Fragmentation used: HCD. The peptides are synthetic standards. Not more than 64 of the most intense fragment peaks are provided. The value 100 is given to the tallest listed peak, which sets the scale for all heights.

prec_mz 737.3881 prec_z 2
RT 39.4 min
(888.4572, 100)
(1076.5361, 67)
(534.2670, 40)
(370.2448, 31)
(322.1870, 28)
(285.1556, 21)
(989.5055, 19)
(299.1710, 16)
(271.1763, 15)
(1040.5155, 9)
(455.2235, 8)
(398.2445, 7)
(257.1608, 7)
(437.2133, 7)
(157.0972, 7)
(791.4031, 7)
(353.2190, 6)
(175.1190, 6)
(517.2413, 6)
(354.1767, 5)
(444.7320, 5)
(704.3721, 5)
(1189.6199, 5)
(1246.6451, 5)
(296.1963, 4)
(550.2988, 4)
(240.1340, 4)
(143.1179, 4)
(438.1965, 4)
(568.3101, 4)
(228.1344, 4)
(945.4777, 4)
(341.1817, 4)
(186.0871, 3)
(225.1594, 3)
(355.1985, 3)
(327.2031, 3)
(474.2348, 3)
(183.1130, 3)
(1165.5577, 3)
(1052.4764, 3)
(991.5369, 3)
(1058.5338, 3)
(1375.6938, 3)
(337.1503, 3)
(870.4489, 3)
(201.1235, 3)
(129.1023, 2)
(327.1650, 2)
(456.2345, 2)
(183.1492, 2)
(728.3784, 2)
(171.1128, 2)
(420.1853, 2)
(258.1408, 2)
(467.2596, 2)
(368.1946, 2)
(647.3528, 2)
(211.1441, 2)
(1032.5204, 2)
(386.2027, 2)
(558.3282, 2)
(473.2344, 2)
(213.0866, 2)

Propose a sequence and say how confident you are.
VGAGISTPSGIPDFR
Chance of being right: 0.99

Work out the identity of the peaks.
175.1190: y1, 322.1870: y2, 437.2133: y3, 534.2670: y4, 647.3528: y5, 704.3721: y6, 791.4031: y7, 888.4572: y8, 444.7320: y8^2, 989.5055: y9, 1076.5361: y10, 1189.6199: y11, 1246.6451: y12, 157.0972: b2, 228.1344: b3, 285.1556: b4, 420.1853: y3-17, 517.2413: y4-17, 870.4489: y8-18, 1058.5338: y10-18, 467.2596: b6-18, 568.3101: b7-18, 129.1023: a2, 257.1608: a4, 728.3784: precursor-18^2, 143.1179: internal-GI-28, 171.1128: internal-GI, 183.1130: internal-IS-18, 183.1492: internal-IP-28, 186.0871: internal-GAG, 201.1235: internal-IS, 211.1441: internal-IP, 213.0866: internal-PD, 299.1710: internal-GAGI, 355.1985: internal-PSGI

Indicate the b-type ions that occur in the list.
b2, b3 and b4.

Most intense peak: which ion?
m/z 888.4572 is assigned as y8, that is, the last 8 residues (PSGIPDFR), charge 1+.

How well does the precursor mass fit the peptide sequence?
The computed m/z is 737.3884; the error is therefore -0.5 ppm.